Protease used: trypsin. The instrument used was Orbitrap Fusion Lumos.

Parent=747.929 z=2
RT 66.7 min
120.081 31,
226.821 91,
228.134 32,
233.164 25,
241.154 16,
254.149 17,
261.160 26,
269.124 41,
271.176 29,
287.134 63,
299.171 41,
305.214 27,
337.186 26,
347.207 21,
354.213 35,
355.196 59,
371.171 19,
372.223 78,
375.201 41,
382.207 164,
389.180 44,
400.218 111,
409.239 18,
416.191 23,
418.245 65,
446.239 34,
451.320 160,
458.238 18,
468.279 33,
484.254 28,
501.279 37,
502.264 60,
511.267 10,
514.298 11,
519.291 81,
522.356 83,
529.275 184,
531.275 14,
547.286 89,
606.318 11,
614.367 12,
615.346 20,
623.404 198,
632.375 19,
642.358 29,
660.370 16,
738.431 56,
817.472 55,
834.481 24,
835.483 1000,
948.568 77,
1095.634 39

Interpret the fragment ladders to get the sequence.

Taking the precursor at m/z 747.929 with its charge of 2+, we get a neutral mass of 1493.843 Da.

y series, C-terminal end first, starting from the mass of water plus a proton (19.018):
y1 451.320: +432.302 = K(+304.21)
y2 522.356: +71.036 = A
y3 623.404: +101.048 = T
y4 738.431: +115.027 = D
y5 835.483: +97.052 = P
y6 948.568: +113.085 = L/I
y7 1095.634: +147.066 = F
The gap from the last y ion to the whole peptide (MH+) is 399.22, which corresponds to a gap (residues unknown)

We read the b series from the N-terminus, starting from a proton (1.007):
b(n) 287.134: +286.127 = a gap (residues unknown)
b(n) 400.218: +113.084 = L/I
b(n) 547.286: +147.068 = F
b(n) 660.370: +113.084 = L/I

These steps get as far as {286.127}LFLPDTAK(tmtpro), leaving the gaps open. Read L as L or I.

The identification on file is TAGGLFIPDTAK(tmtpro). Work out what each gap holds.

Gap 286.127 -> TAGG (286.128)
Peptide mass: 1493.841 Da (calculated).

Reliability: secure
Peak annotations:
mz,ion
120.08,Imm-F
228.13,internal GGL
233.16,internal LF-CO
261.16,internal LF
269.12,b4-H2O
287.13,b4
299.17,internal AGGL
305.21,cleaved tag
372.22,a5
375.20,internal GGLF
382.21,b5-H2O
400.22,b5
451.32,y1
519.29,a6
522.36,y2
529.28,b6-H2O
547.29,b6
623.40,y3
632.38,a7
642.36,b7-H2O
660.37,b7
738.43,y4
817.47,y5-H2O
835.48,y5
948.57,y6
1095.63,y7